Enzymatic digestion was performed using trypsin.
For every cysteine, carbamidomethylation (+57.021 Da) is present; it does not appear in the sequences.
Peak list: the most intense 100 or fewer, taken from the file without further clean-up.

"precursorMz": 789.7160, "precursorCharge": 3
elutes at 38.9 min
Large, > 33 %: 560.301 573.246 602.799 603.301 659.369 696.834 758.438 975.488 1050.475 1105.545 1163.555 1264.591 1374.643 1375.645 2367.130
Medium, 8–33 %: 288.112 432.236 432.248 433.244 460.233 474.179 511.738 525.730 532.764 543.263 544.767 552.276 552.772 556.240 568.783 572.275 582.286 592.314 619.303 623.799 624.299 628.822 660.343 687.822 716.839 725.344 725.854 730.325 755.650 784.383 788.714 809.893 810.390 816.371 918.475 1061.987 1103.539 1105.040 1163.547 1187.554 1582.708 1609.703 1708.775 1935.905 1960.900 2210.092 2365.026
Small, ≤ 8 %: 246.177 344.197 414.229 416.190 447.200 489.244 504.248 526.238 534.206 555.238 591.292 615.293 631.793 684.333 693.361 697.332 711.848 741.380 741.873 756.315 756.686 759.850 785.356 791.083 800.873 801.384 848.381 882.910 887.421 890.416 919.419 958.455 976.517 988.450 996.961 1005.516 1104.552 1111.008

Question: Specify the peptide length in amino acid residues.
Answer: Residue count: 22.

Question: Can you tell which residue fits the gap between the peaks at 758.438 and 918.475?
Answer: Between the peaks lies a gap of 160.037, matching cysteine (C) with carbamidomethylation, for which the residue mass is 160.031.

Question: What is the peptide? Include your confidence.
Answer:
1. SAEADVKDAYITQGCVVQGEVK	0.99

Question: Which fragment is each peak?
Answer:
ion	m/z
y2 +VK	246.177
y4 +GE	432.248
y5 +Q	560.301
y6 +V	659.369
y7 +V	758.438
y8 +C	918.475
y9 +G	975.488
y10 +Q	1103.539
y10++	552.276
y11++ +T	602.799
y20++	1105.040
b3 +SAE	288.112
b5 +AD	474.179
b6 +V	573.246
b8 +KD	816.371
b9 +A	887.421
b10 +Y	1050.475
b10++	525.730
b11 +I	1163.555
b11++	582.286
b12 +T	1264.591
b13++ +Q	696.834
b14++ +G	725.344
b15 +C	1609.703
b16 +V	1708.775
b18 +VQ	1935.905
b19++ +G	996.961
b21++ +EV	1111.008
y4-H2O	414.229
y9-NH3	958.455
y10-H2O++	543.263
y11-NH3	1187.554
b6-H2O	555.238
b12-H2O++	623.799
b13-H2O	1374.643
b13-H2O++	687.822
b14-NH3++	716.839
b19-NH3++	988.450
precursor	2367.130
y10++ 13C	552.772
y11++ 13C	603.301
b12-H2O++ 13C	624.299
b13++ 13C	697.332
y10 13C	1104.552
b13-H2O 13C	1375.645

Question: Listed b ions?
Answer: b3, b5, b6, b8, b9, b10, b11, b12, b13, b14, b15, b16, b18, b19 and b21.

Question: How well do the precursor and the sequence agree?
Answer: Taking 789.7214 as the calculated m/z, the error equals -6.8 ppm.

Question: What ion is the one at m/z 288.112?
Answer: What appears at m/z 288.112 is b3, namely the first 3 residues (SAE), charge 1+.